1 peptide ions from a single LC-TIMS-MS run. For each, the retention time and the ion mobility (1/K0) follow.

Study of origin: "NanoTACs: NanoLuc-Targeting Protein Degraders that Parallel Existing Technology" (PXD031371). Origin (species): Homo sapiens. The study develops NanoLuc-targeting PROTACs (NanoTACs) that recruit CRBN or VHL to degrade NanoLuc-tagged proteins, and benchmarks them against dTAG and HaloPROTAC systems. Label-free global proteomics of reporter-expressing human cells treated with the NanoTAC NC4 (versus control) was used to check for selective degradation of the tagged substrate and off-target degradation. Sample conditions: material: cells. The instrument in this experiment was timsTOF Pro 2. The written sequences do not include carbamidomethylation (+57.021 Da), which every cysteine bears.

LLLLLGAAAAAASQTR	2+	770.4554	100.2	1.146